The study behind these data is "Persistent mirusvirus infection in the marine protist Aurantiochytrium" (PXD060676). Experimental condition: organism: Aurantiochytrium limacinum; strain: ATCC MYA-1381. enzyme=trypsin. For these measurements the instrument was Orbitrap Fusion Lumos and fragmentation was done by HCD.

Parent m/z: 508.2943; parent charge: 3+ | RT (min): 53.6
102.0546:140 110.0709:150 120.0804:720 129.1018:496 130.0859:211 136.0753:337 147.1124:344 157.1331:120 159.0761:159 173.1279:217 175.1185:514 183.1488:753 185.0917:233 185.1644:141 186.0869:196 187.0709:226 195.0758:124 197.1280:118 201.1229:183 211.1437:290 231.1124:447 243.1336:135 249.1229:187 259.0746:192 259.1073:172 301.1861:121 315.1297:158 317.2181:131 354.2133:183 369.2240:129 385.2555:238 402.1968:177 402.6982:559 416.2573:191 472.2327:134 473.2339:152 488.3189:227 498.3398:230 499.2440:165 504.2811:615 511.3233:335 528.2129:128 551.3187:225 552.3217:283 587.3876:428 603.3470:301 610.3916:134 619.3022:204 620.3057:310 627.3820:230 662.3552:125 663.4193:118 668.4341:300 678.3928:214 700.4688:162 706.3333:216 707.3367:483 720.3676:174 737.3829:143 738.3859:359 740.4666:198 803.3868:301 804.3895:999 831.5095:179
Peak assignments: 147.1124: y1 +K, 504.2811: y4 +PPY, 603.3470: y5 +V, 354.2133: b4, 678.3928: b7 +PLN, 129.1018: y1-H2O, 130.0859: y1-NH3, 102.0546: immonium E, 136.0753: immonium Y
Suggested sequence: KGPAPLNLEVPPYK (highly likely, 90%)
PTMs: none
Formula: C72H115N17O19
Calculated monoisotopic mass: 1521.8555 Da
Explained intensity: 17%
Cleavages seen: 5 of 13
Measured neutral mass: 1521.861 Da
Residues whose order the peaks leave open: K1-A4, P5-N7, L8-E9, P11-Y13